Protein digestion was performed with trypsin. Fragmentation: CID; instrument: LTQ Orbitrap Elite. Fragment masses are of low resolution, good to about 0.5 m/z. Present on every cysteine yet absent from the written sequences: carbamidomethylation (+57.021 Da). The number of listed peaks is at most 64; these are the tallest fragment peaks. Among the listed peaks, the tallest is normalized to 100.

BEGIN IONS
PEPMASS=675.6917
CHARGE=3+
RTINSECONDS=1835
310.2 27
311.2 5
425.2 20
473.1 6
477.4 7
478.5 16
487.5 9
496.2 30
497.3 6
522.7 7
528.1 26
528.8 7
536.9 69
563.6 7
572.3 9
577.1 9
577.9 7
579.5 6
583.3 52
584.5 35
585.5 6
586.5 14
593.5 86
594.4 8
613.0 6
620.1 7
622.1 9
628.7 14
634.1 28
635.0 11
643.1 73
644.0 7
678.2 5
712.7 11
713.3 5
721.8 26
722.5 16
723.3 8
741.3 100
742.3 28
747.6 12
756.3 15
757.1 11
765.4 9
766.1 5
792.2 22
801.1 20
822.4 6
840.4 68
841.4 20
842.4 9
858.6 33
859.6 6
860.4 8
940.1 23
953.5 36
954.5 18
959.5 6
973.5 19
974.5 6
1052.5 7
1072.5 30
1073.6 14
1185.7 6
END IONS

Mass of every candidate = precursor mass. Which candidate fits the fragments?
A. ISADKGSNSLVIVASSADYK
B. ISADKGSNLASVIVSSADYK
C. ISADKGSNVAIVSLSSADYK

(A)
Totals of matched b and y ions: 25 for A, 14 for B and 16 for C.

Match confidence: high
Fragment assignments:
- 310.2: y2 +YK
- 425.2: y3 +D
- 496.2: y4 +A
- 583.3: y5 +S
- 741.3: y7 +AS
- 840.4: y8 +V
- 953.5: y9 +I
- 477.4: y9 2+
- 1052.5: y10 +V
- 572.3: b6
- 860.4: b9 +SNS
- 973.5: b10 +L
- 487.5: b10 2+
- 1072.5: b11 +V
- 536.9: b11 2+
- 1185.7: b12 +I
- 593.5: b12 2+
- 643.1: b13 2+ +V
- 721.8: b15 2+ +AS
- 765.4: b16 2+ +S
- 801.1: b17 2+ +A
- 858.6: b18 2+ +D
- 940.1: b19 2+ +Y
- 822.4: y8-H2O
- 478.5: b10-H2O 2+
- 792.2: b17-H2O 2+
- 742.3: y7 isotope
- 841.4: y8 isotope
- 954.5: y9 isotope
- 974.5: b10 isotope
- 1073.6: b11 isotope